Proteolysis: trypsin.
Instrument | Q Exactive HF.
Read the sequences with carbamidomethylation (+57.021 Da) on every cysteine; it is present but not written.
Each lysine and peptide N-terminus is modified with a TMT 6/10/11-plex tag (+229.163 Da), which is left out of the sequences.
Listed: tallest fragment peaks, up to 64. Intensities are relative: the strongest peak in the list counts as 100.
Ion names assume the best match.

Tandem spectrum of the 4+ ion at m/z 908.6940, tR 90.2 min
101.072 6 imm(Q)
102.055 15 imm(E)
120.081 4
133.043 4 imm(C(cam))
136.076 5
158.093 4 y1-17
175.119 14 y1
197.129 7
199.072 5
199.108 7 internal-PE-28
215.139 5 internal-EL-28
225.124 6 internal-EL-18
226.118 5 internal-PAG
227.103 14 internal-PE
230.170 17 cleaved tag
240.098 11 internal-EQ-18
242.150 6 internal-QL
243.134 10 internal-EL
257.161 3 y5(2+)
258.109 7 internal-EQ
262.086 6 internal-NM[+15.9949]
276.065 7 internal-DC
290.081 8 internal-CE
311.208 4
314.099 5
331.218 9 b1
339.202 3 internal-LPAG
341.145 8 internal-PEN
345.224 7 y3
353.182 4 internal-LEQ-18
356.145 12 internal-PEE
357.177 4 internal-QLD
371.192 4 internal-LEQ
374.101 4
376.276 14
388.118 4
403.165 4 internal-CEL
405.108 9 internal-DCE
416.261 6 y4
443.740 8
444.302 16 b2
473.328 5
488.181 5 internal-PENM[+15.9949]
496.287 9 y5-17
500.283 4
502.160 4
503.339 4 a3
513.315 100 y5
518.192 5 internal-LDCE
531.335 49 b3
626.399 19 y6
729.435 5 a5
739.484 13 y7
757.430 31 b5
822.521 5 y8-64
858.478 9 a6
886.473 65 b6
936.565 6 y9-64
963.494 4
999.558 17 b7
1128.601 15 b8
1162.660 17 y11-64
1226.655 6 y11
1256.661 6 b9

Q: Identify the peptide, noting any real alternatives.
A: TLSPEELEQLDCELQEM[+15.9949]DPENM[+15.9949]LLPAGLR
Conf.: 99%

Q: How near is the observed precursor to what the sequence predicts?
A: With a calculated m/z of 908.6899, the error comes to +4.5 ppm.

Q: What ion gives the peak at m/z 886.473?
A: The annotation at m/z 886.473 is b6, which stands for the first 6 residues (TLSPEE), charge 1+.